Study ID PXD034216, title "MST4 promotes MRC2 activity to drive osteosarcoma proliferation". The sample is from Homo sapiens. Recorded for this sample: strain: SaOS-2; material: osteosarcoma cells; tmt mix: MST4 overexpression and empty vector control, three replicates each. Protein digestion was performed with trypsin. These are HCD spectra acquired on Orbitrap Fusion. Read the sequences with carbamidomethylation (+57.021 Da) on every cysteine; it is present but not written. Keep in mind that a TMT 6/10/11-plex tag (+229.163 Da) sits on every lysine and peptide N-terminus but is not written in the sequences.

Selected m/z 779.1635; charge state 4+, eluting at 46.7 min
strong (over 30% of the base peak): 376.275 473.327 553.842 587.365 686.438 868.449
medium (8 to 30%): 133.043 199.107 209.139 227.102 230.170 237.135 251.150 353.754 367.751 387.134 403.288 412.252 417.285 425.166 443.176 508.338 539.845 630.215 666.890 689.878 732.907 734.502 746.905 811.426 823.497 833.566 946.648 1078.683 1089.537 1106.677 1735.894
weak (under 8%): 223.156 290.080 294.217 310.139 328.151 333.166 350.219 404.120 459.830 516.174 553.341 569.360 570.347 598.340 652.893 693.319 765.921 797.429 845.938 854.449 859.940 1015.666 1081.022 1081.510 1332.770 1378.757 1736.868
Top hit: KFVLCPECENPETDLHVNPK
Confidence in the match: very high
Elemental formula: C129[13C]12H224N31[15N]3O40S2
Theoretical neutral mass: 3112.6294 Da
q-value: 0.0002
Protein match: Eukaryotic translation initiation factor 5 (EIF5, P55010)
Location: 95-114
Observed mass: 3112.625 Da
Order not fixed by the main ion series: P6-E7, P11-D14
Peak annotations: 133.043 is immonium C(cam) | 199.107 is internal PE-CO | 209.139 is internal HV-CO | 223.156 is internal LH-CO | 227.102 is internal PE | 230.170 is cleaved tag | 237.135 is internal HV | 251.150 is internal LH | 290.080 is internal EC | 294.217 is b1^2 | 310.139 is internal PET-H2O | 328.151 is internal PET | 350.219 is internal LHV | 367.751 is b2^2 | 376.275 is y1 | 387.134 is internal CPE | 404.120 is internal CEN | 412.252 is y5^2 | 417.285 is b3^2 | 443.176 is internal PETD | 473.327 is y2 | 516.174 is internal PECE | 553.842 is b5^2 | 569.360 is y3-H2O | 570.347 is y3-NH3 | 587.365 is y3 | 630.215 is internal PECEN | 666.890 is b7^2 | 686.438 is y4 | 689.878 is y10^2 | 693.319 is internal PETDLH | 734.502 is b2 | 746.905 is b8^2 | 811.426 is b9^2 | 823.497 is y5 | 833.566 is b3 | 859.940 is b10-NH3^2 | 868.449 is b10^2 | 946.648 is b4 | 1078.683 is a5 | 1081.022 is b14-NH3^2 | 1089.537 is b14^2 | 1106.677 is b5 | 1332.770 is b7 | 1378.757 is y10 | 1735.894 is b10